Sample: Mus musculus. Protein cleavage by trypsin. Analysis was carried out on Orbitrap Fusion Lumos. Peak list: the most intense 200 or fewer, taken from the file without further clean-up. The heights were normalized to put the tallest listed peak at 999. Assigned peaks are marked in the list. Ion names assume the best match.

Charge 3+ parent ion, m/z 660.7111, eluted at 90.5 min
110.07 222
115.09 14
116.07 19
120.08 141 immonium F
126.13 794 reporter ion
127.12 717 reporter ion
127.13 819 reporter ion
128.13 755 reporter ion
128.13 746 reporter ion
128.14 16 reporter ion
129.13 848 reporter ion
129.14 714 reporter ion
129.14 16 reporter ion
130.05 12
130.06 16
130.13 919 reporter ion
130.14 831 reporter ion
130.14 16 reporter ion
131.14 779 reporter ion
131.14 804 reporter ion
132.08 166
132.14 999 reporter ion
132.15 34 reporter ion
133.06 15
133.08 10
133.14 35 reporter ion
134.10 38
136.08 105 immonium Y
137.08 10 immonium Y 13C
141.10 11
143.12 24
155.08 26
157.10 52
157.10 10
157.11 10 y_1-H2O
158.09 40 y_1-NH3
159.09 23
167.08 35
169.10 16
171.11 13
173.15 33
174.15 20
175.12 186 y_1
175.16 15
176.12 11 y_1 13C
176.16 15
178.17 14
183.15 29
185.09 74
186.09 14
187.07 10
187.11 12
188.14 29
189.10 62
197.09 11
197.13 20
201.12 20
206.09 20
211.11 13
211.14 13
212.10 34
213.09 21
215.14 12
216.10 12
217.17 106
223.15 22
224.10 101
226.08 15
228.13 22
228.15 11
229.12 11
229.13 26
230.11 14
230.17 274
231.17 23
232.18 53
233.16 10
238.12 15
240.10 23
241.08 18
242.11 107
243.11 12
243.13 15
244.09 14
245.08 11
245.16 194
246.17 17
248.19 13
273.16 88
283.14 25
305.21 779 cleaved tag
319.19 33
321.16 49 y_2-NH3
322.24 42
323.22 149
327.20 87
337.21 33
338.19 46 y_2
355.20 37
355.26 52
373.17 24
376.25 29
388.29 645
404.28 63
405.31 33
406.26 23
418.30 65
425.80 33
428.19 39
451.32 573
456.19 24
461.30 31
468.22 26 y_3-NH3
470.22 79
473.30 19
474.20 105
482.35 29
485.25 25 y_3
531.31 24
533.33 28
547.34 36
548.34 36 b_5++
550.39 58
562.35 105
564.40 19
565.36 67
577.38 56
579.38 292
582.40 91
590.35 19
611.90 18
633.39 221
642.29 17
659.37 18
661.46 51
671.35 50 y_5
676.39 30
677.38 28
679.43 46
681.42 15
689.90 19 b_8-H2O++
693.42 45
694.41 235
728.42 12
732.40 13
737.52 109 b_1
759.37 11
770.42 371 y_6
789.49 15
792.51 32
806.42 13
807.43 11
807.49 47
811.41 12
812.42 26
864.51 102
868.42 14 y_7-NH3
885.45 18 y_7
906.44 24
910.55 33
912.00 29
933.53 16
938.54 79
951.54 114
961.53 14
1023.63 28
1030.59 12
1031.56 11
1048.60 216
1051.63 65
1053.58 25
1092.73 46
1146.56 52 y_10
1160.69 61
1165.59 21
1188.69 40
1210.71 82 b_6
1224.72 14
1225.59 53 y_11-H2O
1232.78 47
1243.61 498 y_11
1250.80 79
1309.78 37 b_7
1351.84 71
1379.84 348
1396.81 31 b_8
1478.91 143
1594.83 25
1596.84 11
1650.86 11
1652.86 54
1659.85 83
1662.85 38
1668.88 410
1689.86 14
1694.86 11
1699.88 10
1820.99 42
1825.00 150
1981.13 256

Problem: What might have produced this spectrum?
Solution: [TMTpro]-K[TMTpro]PGGFDVSVFYR (0.99)

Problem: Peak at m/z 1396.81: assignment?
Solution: The signal at m/z 1396.81 is annotated b_8: the first 8 residues (KPGGFDVS), charge 1+.

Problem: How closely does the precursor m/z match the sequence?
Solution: The calculated value is m/z 660.7115, and the resulting error is -0.6 ppm.

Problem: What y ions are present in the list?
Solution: y1, y2, y3, y5, y6, y7, y10 and y11.

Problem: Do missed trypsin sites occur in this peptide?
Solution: Count: 0.